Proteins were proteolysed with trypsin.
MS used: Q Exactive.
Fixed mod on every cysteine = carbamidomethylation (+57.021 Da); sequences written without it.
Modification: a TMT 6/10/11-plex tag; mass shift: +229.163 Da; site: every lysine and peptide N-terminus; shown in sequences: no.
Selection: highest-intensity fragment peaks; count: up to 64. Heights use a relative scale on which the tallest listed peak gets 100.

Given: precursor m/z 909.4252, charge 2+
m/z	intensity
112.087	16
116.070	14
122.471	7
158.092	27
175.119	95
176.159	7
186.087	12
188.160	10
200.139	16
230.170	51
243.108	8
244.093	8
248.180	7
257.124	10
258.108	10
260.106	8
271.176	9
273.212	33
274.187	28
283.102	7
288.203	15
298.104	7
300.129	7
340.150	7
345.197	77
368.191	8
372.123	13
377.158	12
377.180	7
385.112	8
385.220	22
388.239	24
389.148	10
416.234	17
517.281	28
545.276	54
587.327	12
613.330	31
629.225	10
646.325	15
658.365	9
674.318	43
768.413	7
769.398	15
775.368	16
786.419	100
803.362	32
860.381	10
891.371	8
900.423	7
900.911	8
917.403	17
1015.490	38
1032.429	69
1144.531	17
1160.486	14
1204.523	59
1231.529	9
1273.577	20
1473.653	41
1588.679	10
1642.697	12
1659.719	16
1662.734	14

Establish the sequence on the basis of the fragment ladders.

Precursor m/z 909.4252, charge 2+, neutral mass 1816.836 Da.

y series from the C-terminal end, starting value H2O + H+ (19.018):
y1 175.119: +156.101 = R
y2 288.203: +113.084 = L/I
y 587.327: +299.124 = a stretch that the mass alone does not identify
y 658.365: +71.038 = A
y 786.419: +128.054 = Q
y 1015.490: +229.071 = tentatively D + N, order unknown
y 1144.531: +129.041 = E
y 1273.577: +129.046 = E
y 1473.653: +200.076 = tentatively A + E, order unknown
Gap between the last y ion and the whole peptide (MH+): 344.19 = D with the terminal +229.16

The b ions, taken from the N-terminus, build up from a proton (1.007):
b1 345.197: +344.190 = D with the terminal +229.16
b2 416.234: +71.037 = A
b3 545.276: +129.042 = E
b4 674.318: +129.042 = E
b5 803.362: +129.044 = E
b6 860.381: +57.019 = G
b7 917.403: +57.022 = G
b8 1032.429: +115.026 = D
b9 1160.486: +128.057 = Q
b10 1231.529: +71.043 = A

Putting the steps together: DAEEEGGDQA[299.124 Da]LR. This is not a full sequence. I and L are not distinguished.

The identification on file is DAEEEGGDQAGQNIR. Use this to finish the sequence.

299.124 Da is GQN, whose residues add up to 299.123.
The peptide's calculated mass is 1816.839 Da.

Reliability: confident
Annotated peaks:
175.119,y1
288.203,y2
587.327,y5
658.365,y6
786.419,y7
1015.490,y10
1144.531,y11
1273.577,y12
1473.653,y14
345.197,b1
416.234,b2
545.276,b3
674.318,b4
803.362,b5
860.381,b6
917.403,b7
1032.429,b8
1160.486,b9
1231.529,b10
158.092,y1-NH3
271.176,y2-NH3
385.220,y3-NH3
769.398,y7-NH3
388.239,a2
517.281,a3
646.325,a4
775.368,a5
900.423,precursor-H2O 2+
900.911,precursor-NH3 2+
186.087,internal-GQ
243.108,internal-QN
244.093,internal-DQ
257.124,internal-QAG
300.129,internal-GQN
112.087,imm R-NH3
230.170,whole tag